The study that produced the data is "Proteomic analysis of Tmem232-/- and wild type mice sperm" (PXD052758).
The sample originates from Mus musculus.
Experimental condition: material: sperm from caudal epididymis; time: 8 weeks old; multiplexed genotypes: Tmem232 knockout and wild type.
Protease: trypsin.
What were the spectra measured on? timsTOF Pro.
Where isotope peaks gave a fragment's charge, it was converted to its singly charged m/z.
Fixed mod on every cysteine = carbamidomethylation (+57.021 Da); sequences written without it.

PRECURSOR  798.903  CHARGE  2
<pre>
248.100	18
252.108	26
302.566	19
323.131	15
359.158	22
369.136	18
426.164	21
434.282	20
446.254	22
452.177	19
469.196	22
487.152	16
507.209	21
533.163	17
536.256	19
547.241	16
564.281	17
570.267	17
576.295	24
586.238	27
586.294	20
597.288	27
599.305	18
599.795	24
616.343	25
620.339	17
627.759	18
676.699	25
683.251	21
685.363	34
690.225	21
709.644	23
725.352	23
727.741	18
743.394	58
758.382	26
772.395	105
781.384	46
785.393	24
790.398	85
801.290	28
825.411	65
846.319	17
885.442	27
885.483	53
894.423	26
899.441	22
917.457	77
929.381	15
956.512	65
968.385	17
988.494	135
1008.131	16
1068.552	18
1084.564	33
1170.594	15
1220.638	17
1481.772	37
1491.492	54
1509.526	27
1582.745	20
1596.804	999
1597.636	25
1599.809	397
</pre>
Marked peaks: 586.294 [y5] | 685.363 [y6 +V] | 772.395 [y7 +S] | 885.483 [y8 +I] | 956.512 [y9 +A] | 1481.772 [y14] | 359.158 [b3 +DKD] | 825.411 [b8] | 1220.638 [y12-H2O] | 894.423 [b9-H2O] | 1596.804 [precursor]
Proposed peptide: DKDGPQAISVEGPQR (confidence 0.99)
Chemical formula: C66H109N21O25 | Bond coverage: 7 of 14 | Precursor neutral mass: 1595.791 Da